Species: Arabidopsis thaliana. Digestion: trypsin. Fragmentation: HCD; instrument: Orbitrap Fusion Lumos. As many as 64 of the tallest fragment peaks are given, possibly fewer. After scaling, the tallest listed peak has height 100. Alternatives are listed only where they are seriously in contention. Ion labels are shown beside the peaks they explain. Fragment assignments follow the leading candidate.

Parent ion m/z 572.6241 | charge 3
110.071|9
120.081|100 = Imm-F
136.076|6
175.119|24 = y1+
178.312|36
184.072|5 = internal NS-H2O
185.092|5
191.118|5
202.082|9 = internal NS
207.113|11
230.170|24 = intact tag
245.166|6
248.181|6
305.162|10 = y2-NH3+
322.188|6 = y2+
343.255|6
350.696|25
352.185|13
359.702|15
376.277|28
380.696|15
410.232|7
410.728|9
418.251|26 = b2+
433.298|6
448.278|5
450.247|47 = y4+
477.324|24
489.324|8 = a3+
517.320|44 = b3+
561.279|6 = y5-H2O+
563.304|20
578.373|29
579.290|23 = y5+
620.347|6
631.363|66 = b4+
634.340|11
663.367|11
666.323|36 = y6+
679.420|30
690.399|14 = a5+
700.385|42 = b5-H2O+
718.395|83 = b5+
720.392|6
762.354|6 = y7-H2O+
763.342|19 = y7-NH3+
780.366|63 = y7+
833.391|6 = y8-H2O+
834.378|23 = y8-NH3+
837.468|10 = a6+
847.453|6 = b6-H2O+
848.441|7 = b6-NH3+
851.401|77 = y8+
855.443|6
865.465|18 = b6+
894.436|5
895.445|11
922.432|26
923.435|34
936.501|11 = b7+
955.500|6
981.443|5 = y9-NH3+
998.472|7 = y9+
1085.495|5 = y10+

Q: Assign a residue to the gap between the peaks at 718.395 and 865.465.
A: Observed 147.070, residue mass 147.068, matched to phenylalanine (F).

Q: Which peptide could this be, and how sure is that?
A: (tmt)-STVNSFANSEGAFR
Est. probability: 99%
Other possibilities: none close

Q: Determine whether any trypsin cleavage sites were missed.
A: Count: 0.

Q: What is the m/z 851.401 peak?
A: The ion y8+ gives the peak at m/z 851.401; it corresponds to the last 8 residues (ANSEGAFR), charge 1+.